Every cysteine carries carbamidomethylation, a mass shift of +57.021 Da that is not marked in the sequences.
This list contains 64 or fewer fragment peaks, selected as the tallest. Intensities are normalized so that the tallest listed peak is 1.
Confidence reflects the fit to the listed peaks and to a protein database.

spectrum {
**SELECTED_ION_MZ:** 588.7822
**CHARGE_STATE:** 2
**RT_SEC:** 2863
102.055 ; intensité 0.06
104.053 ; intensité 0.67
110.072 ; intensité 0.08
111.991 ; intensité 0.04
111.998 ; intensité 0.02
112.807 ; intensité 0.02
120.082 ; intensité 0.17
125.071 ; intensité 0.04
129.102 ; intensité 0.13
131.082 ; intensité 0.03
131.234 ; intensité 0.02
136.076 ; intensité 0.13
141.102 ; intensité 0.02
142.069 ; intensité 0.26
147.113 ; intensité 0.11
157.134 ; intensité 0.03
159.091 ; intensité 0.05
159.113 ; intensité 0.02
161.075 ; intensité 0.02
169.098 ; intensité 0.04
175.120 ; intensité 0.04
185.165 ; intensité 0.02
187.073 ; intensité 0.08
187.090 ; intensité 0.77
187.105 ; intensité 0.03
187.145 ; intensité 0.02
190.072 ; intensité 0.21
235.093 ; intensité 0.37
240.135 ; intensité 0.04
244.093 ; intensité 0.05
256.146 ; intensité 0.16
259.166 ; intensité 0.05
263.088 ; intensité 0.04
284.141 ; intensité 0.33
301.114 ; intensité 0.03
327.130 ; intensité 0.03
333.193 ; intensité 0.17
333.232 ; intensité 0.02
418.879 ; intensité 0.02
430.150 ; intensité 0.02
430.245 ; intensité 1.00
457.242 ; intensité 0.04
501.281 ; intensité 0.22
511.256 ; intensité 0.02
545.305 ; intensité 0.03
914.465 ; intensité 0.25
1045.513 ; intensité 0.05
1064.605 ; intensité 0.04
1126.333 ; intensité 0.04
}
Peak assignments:
- 147.113: y1 +K
- 333.193: y2 +W
- 430.245: y3 +P
- 501.281: y4 +A
- 914.465: y9
- 1045.513: y10 +M
- 263.088: b2 +MM
- 129.102: y1-H2O
- 235.093: a2
- 141.102: internal-AP-CO
- 169.098: internal-AP
- 187.073: internal-GE
- 244.093: internal-GGE
- 256.146: internal-PW-CO
- 284.141: internal-PW
- 301.114: internal-GGGE
- 102.055: immonium E
- 104.053: immonium M
- 159.091: immonium W
Top candidate: MMGGGELAPWK - secure, 99%
Elemental formula: C52H81N13O14S2 | Monoisotopic mass: 1175.5467 Da | Mass error: +2.6 ppm | Cleavages seen: 6 of 10 | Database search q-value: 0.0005 | Protein match: Hemin-binding protein B (hbpB, S5ZS42) | Residues: 31-41 | Order not shown by the fragments: G3-L7

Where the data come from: Experimental condition: organism: Treponema pedis; material: cell pellet. Peptides were generated by digestion with trypsin. For these measurements the instrument was Q Exactive.